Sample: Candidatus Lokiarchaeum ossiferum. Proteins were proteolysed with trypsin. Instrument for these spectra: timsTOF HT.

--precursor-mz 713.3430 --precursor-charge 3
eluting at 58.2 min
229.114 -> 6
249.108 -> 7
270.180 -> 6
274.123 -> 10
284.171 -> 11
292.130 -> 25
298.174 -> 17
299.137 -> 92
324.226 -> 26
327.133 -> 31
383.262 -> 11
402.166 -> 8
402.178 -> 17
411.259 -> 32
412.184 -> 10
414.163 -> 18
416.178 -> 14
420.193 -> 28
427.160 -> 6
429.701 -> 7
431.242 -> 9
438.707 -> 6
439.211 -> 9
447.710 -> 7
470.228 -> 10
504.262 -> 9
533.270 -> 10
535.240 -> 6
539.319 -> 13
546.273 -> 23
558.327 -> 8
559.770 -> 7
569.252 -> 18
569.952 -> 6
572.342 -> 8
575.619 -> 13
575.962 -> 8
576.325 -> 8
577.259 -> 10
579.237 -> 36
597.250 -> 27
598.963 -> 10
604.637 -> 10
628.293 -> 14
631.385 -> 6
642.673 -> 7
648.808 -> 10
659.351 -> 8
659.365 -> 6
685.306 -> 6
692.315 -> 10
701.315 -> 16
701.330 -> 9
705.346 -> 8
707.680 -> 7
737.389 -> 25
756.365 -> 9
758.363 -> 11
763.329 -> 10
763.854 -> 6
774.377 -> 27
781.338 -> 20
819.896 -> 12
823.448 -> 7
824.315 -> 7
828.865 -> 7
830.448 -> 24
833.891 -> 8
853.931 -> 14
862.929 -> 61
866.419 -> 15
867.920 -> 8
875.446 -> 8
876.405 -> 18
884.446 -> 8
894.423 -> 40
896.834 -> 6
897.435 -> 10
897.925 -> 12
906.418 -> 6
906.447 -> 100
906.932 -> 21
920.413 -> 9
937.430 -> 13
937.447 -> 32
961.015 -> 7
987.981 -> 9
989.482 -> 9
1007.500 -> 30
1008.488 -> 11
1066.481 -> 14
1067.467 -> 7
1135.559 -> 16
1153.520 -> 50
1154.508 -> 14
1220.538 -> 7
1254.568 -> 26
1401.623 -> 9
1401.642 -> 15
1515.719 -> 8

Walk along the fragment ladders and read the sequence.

Precursor m/z 713.3430 at 3+ works out to 2137.007 Da neutral mass.

From the C-terminus, the y series, with water plus one proton (19.018) as its origin:
y2 284.171: +265.153 = maybe H + K; order not shown
y3 431.242: +147.071 = F
y4 546.273: +115.031 = D
y5 659.351: +113.078 = L/I
y6 774.377: +115.026 = D
y7 937.447: +163.070 = Y
y8 1066.481: +129.034 = E
y9 1153.520: +87.039 = S
y10 1254.568: +101.048 = T
y11 1401.623: +147.055 = F
Last y ion to whole peptide (MH+): 736.39 = a stretch that the mass alone does not identify

b ions in order from the N-terminus, measured from a proton (1.007):
b2 327.133: +326.126 = perhaps Y + Y
b3 414.163: +87.030 = S
b 737.389: +323.226 = a stretch that the mass alone does not identify
b 884.446: +147.057 = F

That gives [gap 326.126]S[gap 323.226]FTSEYDLDF[gap 265.153]; these steps do not settle the rest. I and L are not distinguished.

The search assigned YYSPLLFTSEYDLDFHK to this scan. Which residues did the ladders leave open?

326.126 Da is YY, whose residues add up to 326.127.
323.226 Da is PLL, whose residues add up to 323.221.
265.153 Da is HK, whose residues add up to 265.154.
Whole peptide: calculated 2137.004 Da, measured 2137.007.

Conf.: firm, 99%
Annotated peaks: y(2) (284.17); y(3) (431.24); y(4) (546.27); y(5) (659.35); y(6) (774.38); y(7) (937.45); y(8) (1066.48); y(9) (1153.52); y(9)++ (577.26); y(10) (1254.57); y(11) (1401.62); y(11)++ (701.32); y(14)++ (862.93); y(14)+++ (575.62); y(15)++ (906.45); y(15)+++ (604.64); y(16)++ (987.98); b(2) (327.13); b(3) (414.16); b(6) (737.39); b(7) (884.45); y(6)-H2O (756.37); y(7)-NH3 (920.41); y(11)-H2O++ (692.32); y(14)-H2O++ (853.93); y(15)-H2O++ (897.44); y(15)-NH3++ (897.93); a(2) (299.14); prec-NH3+++ (707.68); int SPL (298.17); int PLL (324.23); int SPLL (411.26); int PLLFT (572.34)